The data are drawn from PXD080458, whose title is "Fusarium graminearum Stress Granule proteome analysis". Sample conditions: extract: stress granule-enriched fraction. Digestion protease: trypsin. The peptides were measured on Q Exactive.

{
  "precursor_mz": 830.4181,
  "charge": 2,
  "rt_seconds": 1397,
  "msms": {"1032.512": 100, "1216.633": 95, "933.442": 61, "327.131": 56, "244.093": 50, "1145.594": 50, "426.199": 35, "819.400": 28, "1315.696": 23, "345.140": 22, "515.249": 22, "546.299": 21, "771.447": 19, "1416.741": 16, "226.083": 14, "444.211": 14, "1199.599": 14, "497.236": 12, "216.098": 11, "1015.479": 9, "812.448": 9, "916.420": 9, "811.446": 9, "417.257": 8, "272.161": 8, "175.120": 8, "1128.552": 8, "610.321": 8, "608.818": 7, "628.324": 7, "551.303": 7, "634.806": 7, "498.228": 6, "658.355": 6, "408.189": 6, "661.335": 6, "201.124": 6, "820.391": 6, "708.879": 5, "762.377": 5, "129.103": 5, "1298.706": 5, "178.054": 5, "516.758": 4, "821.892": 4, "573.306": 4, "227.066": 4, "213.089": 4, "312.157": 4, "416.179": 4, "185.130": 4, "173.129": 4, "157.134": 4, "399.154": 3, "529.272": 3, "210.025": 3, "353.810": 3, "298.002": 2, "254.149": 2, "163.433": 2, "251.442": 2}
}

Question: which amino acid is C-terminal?
R = arginine.

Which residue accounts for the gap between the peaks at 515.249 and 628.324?
Between the peaks lies a gap of 113.075, matching leucine or isoleucine (L/I), for which the residue mass is 113.084.

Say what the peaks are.
| m/z | ion |
|---|---|
| 175.120 | y(1) +R |
| 417.257 | y(3) +KN |
| 546.299 | y(4) +E |
| 661.335 | y(5) +D |
| 762.377 | y(6) +T |
| 819.400 | y(7) +G |
| 933.442 | y(8) +N |
| 1032.512 | y(9) +V |
| 516.758 | y(9)++ |
| 1145.594 | y(10) +I |
| 573.306 | y(10)++ |
| 1216.633 | y(11) +A |
| 608.818 | y(11)++ |
| 1315.696 | y(12) +V |
| 658.355 | y(12)++ |
| 1416.741 | y(13) +T |
| 708.879 | y(13)++ |
| 244.093 | b(2) +NE |
| 345.140 | b(3) +T |
| 444.211 | b(4) +V |
| 515.249 | b(5) +A |
| 628.324 | b(6) +I |
| 529.272 | y(4)-NH3 |
| 916.420 | y(8)-NH3 |
| 1015.479 | y(9)-NH3 |
| 1128.552 | y(10)-NH3 |
| 1199.599 | y(11)-NH3 |
| 226.083 | b(2)-H2O |
| 227.066 | b(2)-NH3 |
| 327.131 | b(3)-H2O |
| 426.199 | b(4)-H2O |
| 497.236 | b(5)-H2O |
| 498.228 | b(5)-NH3 |
| 610.321 | b(6)-H2O |
| 216.098 | a(2) |
| 157.134 | AI-CO internal |
| 173.129 | TV-CO internal |
| 185.130 | AI internal |
| 201.124 | TV internal |
| 254.149 | TVA-H2O internal |
| 272.161 | TVA internal |

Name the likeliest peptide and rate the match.
NETVAIVNGTDEKNR
Probability correct: 0.99
Also possible: nothing close

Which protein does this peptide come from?
Phospho-2-dehydro-3-deoxyheptonate aldolase (FUG_LOCUS145574, A0A2H3FI92, Gibberella zeae), residues 54 to 68.